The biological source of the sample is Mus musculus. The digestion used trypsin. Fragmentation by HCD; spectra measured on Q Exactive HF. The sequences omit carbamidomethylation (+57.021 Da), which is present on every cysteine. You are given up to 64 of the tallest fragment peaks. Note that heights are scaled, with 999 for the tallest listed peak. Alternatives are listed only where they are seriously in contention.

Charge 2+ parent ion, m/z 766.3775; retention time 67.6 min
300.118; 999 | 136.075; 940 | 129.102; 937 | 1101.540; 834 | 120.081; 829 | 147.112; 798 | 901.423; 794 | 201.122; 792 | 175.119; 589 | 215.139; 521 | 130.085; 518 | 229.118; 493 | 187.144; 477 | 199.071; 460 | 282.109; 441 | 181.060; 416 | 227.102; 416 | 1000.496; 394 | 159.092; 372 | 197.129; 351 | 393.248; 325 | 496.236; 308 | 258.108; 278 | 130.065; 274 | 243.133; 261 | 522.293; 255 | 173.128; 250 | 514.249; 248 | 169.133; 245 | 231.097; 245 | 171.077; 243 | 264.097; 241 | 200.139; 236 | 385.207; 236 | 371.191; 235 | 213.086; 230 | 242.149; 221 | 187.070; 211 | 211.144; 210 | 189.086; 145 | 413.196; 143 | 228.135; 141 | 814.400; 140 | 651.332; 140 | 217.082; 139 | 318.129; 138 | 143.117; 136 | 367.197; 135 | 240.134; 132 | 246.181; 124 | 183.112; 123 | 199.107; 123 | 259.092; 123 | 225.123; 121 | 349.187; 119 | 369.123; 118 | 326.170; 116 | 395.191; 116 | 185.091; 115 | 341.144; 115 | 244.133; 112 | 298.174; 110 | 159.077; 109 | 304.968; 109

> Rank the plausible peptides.
  ESTITVSYEEFVK | near certain

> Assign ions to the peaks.
300.12 is b3-18; 136.08 is imm Y; 129.10 is y1-18; 1101.54 is y9; 120.08 is imm F; 147.11 is y1; 901.42 is y7; 201.12 is int. TV; 215.14 is int. TI; 130.09 is y1-17; 187.14 is int. TI-28; 199.07 is b2-18; 1000.50 is y8; 197.13 is int. TI-18; 393.25 is y3; 522.29 is y4; 173.13 is int. TV-28; 514.25 is b5-18; 231.10 is int. EE-28; 189.09 is a2; 413.20 is b4-18; 814.40 is y6; 651.33 is y5; 217.08 is b2; 318.13 is b3; 246.18 is y2; 183.11 is int. TV-18; 259.09 is int. EE

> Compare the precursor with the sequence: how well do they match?
The error is -3.2 ppm, given a calculated m/z of 766.3800.